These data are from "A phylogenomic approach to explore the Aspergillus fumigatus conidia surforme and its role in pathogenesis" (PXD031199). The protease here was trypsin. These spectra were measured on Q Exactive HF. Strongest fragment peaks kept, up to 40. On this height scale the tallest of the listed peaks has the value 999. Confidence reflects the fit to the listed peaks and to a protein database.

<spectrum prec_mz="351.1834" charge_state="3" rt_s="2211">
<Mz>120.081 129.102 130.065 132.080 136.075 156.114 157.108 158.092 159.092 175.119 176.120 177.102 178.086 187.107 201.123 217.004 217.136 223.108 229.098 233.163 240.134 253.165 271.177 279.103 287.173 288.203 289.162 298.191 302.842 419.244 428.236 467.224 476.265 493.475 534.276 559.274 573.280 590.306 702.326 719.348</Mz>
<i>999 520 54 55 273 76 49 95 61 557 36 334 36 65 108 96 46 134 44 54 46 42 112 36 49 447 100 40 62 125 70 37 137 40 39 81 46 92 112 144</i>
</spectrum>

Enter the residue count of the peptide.
Length: 9 residues.

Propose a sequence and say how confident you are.
GFKENGMIR, confident, 99%

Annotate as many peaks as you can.
* 175.119 = y1+
* 288.203 = y2+
* 419.244 = y3+
* 476.265 = y4+
* 590.306 = y5+
* 719.348 = y6+
* 157.108 = y1-H2O+
* 158.092 = y1-NH3+
* 271.177 = y2-NH3+
* 573.280 = y5-NH3+
* 702.326 = y6-NH3+
* 223.108 = b4-NH3++
* 177.102 = a2+
* 120.081 = F immonium

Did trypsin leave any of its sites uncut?
The enzyme failed to cut after K3, giving a count of 1.

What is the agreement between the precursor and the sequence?
Error in ppm: +0.3 (calculated m/z 351.1833).